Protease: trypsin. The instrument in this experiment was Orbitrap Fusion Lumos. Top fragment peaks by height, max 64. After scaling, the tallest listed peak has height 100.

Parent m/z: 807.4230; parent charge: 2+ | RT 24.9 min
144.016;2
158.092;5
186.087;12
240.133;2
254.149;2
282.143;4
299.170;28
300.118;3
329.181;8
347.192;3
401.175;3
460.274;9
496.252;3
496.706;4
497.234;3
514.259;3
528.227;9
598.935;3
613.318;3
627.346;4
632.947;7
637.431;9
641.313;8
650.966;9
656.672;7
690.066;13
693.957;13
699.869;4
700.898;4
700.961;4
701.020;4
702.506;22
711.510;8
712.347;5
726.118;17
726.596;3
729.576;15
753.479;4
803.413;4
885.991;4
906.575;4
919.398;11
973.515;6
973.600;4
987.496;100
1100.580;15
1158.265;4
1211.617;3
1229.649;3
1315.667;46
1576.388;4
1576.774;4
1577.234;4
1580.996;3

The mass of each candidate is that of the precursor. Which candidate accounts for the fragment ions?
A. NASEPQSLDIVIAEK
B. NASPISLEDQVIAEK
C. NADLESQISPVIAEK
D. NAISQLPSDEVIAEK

D; NAISQLPSDEVIAEK. Matched b and y fragment ions: 3 for A, 3 for B, 3 for C and 10 for D.

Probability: 99%
Peak labels: 158.09 (a2), 186.09 (b2), 282.14 (b3-NH3), 299.17 (b3), 300.12 (internal PSD), 329.18 (y3-H2O), 347.19 (y3), 460.27 (y4), 496.25 (b5-H2O), 497.23 (b5-NH3), 514.26 (b5), 528.23 (internal PSDEV), 627.35 (b6), 641.31 (internal PSDEVI), 803.41 (y7), 987.50 (y9), 1100.58 (y10), 1211.62 (y11-NH3), 1315.67 (y12)